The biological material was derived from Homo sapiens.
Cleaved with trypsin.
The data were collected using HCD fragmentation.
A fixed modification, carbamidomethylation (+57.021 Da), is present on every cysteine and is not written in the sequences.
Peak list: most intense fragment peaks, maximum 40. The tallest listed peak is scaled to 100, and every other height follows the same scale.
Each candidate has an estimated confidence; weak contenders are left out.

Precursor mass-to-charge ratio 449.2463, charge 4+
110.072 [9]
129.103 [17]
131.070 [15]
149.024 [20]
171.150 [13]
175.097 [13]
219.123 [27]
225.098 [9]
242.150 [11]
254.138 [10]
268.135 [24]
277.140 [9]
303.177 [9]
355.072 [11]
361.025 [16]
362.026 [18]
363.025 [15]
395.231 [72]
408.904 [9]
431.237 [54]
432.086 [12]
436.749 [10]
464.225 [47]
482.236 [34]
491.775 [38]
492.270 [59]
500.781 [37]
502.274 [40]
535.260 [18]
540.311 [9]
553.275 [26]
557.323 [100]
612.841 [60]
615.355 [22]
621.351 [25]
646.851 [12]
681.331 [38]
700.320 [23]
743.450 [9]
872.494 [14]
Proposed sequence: HSVASAQLQEKLAGAQR
ID confidence: very strong
Elemental formula: C75H128N26O25
Bonds covered: 11 of 16
Protein match: Zinc finger CCCH-type with G patch domain-containing protein (ZGPAT, Q8N5A5)
Residues: 487-503
Protein's organism: Homo sapiens
Measured neutral mass: 1792.956 Da
Stretches of unproven order: H1-S2, V3-S5, G14-A15, Q16-R17
Annotation:
mz,ion
557.323,y10^2
612.841,y11-NH3^2
492.270,y9-NH3^2
431.237,y4
464.225,b5-H2O
502.274,y5
681.331,b7
491.775,y9-H2O^2
500.781,y9^2
482.236,b5
553.275,b6
621.351,y11^2
268.135,b6-H2O^2
615.355,y6
535.260,b6-H2O
872.494,y8
646.851,b12^2
242.150,internal QL
436.749,y8^2
743.450,y7
303.177,y2
225.098,b2
277.140,b6^2
110.072,H immonium